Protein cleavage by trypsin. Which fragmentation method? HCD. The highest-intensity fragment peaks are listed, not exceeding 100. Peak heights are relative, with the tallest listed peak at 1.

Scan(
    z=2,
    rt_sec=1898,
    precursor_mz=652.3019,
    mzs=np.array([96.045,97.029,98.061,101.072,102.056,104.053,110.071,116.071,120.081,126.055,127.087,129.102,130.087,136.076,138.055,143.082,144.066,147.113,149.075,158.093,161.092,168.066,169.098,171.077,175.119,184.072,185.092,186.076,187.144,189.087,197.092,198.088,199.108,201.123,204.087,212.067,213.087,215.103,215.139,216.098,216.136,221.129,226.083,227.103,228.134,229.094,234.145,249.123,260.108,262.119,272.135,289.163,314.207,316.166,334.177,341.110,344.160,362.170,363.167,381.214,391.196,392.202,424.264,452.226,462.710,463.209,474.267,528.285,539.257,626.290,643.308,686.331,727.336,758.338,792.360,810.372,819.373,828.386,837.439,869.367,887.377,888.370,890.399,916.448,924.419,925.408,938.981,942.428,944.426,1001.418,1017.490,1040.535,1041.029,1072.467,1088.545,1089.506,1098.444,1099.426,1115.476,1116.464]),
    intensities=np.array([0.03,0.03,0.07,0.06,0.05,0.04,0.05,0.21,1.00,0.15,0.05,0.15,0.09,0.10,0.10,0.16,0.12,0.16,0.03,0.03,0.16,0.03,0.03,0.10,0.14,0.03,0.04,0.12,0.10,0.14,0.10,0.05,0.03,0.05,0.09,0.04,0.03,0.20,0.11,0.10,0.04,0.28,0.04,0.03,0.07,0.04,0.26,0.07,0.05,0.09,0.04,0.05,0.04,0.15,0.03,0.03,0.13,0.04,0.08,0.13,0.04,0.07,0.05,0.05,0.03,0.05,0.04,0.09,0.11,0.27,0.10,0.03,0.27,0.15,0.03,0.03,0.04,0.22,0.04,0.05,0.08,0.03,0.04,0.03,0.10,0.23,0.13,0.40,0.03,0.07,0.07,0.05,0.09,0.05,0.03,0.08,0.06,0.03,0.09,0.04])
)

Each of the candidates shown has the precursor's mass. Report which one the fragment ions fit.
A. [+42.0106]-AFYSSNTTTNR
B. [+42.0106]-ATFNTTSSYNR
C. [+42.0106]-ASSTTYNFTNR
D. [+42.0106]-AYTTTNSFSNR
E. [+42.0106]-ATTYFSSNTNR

Select B ([+42.0106]-ATFNTTSSYNR). b and y ions matched to peaks: 2 for A, 11 for B, 2 for C, 2 for D and 5 for E.

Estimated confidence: 99%
Peak annotations: y1 at 175.119, y2 at 289.163, y3 at 452.226, y4 at 539.257, y5 at 626.290, y6 at 727.336, y7 at 828.386, y8 at 942.428, y9 at 1089.506, b2 at 215.103, b3 at 362.170, y1-17 at 158.093, y2-17 at 272.135, y7-18 at 810.372, y8-18 at 924.419, y8-17 at 925.408, y8-18^2 at 462.710, y8-17^2 at 463.209, y9-17 at 1072.467, b2-18 at 197.092, b3-18 at 344.160, a3 at 334.177, int TFN at 363.167, immonium F at 120.081, immonium Y at 136.076
Likely co-fragmented peptide: STNNEDDFFSK [z=2] - y1 at 147.113, b2 at 189.087, y2 at 234.145, y3 at 381.214, y4 at 528.285, y5 at 643.308, y6 at 758.338, y7 at 887.377, y8 at 1001.418